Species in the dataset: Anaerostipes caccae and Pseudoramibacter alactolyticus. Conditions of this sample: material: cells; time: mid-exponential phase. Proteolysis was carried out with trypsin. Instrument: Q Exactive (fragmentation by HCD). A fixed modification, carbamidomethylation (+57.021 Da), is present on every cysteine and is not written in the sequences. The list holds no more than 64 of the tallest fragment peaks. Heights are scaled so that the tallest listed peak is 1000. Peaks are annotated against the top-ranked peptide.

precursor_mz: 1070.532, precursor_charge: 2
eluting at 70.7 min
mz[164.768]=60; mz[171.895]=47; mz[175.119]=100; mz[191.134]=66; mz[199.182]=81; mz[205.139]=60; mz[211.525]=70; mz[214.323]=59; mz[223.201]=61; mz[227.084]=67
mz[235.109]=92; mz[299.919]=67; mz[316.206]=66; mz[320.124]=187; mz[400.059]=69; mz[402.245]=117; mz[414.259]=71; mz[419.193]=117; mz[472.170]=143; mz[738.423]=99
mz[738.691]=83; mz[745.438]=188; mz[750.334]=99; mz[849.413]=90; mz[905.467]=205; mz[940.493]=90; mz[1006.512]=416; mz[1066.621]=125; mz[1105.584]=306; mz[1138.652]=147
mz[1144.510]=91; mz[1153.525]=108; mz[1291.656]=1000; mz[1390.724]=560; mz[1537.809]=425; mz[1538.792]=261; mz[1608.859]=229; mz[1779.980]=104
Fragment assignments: y1 +R 175.119, y3 +LN 402.245, y6 +PFV 745.438, y7 +C 905.467, y8 +T 1006.512, y9 +V 1105.584, y10 +W 1291.656, y11 +V 1390.724, y12 +F 1537.809, b7 750.334, b8 +V 849.413, b5-H2O 472.170
Suggested sequence: SSGEELFVWVTCPFVLNR (0.99)
Modifications: only the fixed ones
Chemical formula: C98H146N24O28S
Calculated monoisotopic mass: 2139.0459 Da
Explained intensity: 59%
Cleavages seen: 9 of 17
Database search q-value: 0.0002
Protein match: CRISPR-associated RAMP protein, Cmr4 family (cmr4, B0M910)
Residues: 74-91
Taxon: Anaerostipes caccae
Measured neutral mass: 2139.049 Da
Looks chimeric with: DGFVIGEGAGVVVLETLEHAK, charge 2, m/z 1070.58; its peaks: b3 320.124, b4 419.193, y10 1138.652, y16 1608.859